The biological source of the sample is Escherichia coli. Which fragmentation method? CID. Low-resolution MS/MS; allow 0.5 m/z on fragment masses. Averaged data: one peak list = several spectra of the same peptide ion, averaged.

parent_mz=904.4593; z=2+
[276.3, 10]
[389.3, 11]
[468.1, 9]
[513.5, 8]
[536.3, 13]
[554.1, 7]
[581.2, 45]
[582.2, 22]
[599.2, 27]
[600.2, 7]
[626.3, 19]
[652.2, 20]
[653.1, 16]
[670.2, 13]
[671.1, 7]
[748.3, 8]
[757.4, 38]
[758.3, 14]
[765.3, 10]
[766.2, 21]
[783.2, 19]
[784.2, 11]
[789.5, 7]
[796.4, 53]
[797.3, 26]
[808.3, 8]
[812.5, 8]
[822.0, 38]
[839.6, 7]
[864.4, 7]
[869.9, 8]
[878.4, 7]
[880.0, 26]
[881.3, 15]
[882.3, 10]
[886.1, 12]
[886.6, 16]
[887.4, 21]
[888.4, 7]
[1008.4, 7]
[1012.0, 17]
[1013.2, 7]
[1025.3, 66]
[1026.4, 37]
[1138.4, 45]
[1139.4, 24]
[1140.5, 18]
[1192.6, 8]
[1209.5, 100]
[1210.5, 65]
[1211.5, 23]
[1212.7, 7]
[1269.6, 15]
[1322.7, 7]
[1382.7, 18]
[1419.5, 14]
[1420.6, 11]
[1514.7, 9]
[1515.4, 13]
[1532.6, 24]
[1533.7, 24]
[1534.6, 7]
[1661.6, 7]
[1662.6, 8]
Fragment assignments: 536.3: y4, 796.4: y6 +PY, 1025.3: y8 +ND, 1138.4: y9 +L, 1209.5: y10 +A, 1322.7: y11 +I, 599.2: b5, 670.2: b6 +A, 1419.5: b12, 1532.6: b13 +I, 1008.4: y8-17, 468.1: b4-18, 581.2: b5-18, 652.2: b6-18, 765.3: b7-18, 766.2: b7-17, 1514.7: b13-18, 783.2: b7 or y13^2+, 600.2: b5 iso1, 671.1: b6 iso1, 797.3: y6 iso1, 1026.4: y8 iso1, 1139.4: y9 iso1, 1210.5: y10 iso1, 1420.6: b12 iso1, 1533.7: b13 iso1
Putative peptide: ELENIALNDPYFIEK (confidence 99%)
Modified residues: none
Monoisotopic mass: 1806.9040 Da
Cleavages seen: 8 of 14
Protein: Citrate synthase (gltA, P0ABH7)
Location: 342-356
Order not fixed by the main ion series: E1-N4, N8-D9, P10-Y11, E14-K15